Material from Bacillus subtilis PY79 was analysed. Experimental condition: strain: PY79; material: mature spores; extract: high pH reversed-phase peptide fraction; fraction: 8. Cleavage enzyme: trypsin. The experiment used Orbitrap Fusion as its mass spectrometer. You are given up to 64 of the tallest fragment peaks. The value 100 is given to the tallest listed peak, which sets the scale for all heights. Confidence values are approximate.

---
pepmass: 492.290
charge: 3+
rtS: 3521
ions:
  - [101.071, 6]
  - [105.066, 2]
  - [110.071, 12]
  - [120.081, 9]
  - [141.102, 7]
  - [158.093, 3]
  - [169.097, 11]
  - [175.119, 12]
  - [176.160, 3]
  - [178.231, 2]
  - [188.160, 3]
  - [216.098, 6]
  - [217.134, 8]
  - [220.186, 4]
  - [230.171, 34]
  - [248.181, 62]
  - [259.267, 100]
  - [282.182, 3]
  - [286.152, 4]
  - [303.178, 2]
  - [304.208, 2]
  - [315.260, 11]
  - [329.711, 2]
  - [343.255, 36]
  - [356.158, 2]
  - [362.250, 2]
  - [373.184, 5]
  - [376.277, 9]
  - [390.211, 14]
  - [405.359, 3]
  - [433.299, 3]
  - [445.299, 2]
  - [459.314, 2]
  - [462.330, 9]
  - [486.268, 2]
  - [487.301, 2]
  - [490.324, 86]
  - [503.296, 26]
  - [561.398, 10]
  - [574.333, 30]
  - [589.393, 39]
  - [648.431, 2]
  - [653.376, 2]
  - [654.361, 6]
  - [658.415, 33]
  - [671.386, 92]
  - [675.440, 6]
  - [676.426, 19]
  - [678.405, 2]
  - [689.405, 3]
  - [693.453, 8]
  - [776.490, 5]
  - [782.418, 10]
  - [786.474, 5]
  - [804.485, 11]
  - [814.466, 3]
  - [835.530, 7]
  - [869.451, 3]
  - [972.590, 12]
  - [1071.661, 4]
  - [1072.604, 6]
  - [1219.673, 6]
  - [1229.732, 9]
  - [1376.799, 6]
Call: [+229.1629]-LFVSQPALSQR
Certainty: 99%
Mods: a TMT 6/10/11-plex tag on the N-terminus | Formula: C64[13C]4H112N17[15N]O18 | Backbone bonds with an ion: 10 of 10 | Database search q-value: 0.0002 | From protein: Uncharacterized HTH-type transcriptional regulator YkuM (ykuM, O34827) | Location: 25-35 | Measured neutral mass: 1473.848 Da | Residues whose order the peaks leave open: none
Assignments: 101.071 [imm(Q)], 120.081 [imm(F)], 141.102 [int. PA-CO], 158.093 [y1-NH3], 169.097 [int. PA], 175.119 [y1], 216.098 [int. SQ], 230.171 [whole tag], 282.182 [int. PAL], 286.152 [y2-NH3], 303.178 [y2], 315.260 [a1], 343.255 [b1], 373.184 [y3-NH3], 390.211 [y3], 462.330 [a2], 486.268 [y4-NH3], 490.324 [b2], 503.296 [y4], 561.398 [a3], 574.333 [y5], 589.393 [b3], 648.431 [a4], 653.376 [y6-H2O], 654.361 [y6-NH3], 658.415 [b4-H2O], 671.386 [y6], 676.426 [b4], 776.490 [a5], 782.418 [y7-NH3], 786.474 [b5-H2O], 804.485 [b5], 869.451 [y8-NH3]